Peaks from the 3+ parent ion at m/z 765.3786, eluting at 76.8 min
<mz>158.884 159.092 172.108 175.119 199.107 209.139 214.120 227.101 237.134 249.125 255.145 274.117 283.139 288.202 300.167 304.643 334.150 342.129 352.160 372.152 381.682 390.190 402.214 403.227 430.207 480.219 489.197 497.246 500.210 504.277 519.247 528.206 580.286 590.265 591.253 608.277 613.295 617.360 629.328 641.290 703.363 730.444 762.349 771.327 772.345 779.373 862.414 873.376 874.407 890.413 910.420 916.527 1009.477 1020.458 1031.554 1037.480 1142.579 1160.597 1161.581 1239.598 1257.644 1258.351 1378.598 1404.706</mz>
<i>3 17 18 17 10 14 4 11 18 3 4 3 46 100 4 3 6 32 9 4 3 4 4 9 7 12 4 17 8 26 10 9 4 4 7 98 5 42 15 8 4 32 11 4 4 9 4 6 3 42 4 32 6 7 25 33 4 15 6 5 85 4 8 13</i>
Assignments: imm. W at 159.092, y1 at 175.119, internal-PE-CO at 199.107, a2 at 209.139, internal-PE at 227.101, b2 at 237.134, internal-QPG at 283.139, y2 at 288.202, b5++ at 304.643, b3-H2O at 334.150, internal-PED at 342.129, b3 at 352.160, internal-DQQ at 372.152, b7++ at 381.682, y3 at 403.227, internal-PGQF at 430.207, b4 at 480.219, internal-FPED at 489.197, y4 at 504.277, b9++ at 519.247, internal-PEDW at 528.206, a5 at 580.286, b5-H2O at 590.265, b5-NH3 at 591.253, b5 at 608.277, y5 at 617.360, y10++ at 629.328, internal-PEDWL at 641.290, y6 at 730.444, b7 at 762.349, a8 at 862.414, b8-NH3 at 873.376, b8 at 890.413, y7 at 916.527, a9 at 1009.477, b9-NH3 at 1020.458, y8 at 1031.554, b9 at 1037.480, y9-H2O at 1142.579, y9 at 1160.597, y10 at 1257.644, b12 at 1378.598, y11 at 1404.706
Candidate: HVDQQPGQFPEDWLITDIR, confident
Elemental formula: C103H152N28O32; Calculated mass: 2293.1127 Da; Share of listed intensity explained: 88%; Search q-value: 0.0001; From protein: Plasma membrane ATPase (ASPBRDRAFT_131155, A0A1L9UCL1); Neutral mass: 2293.114 Da

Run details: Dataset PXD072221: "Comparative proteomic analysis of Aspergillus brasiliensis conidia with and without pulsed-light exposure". The sample was taken from Aspergillus brasiliensis CBS 101740. Experimental condition: strain: CBS 101740; material: conidia; treatment: untreated control; dose: 0 J/cm2. The protease used was trypsin. Measurements were performed with Q Exactive HF as the instrument.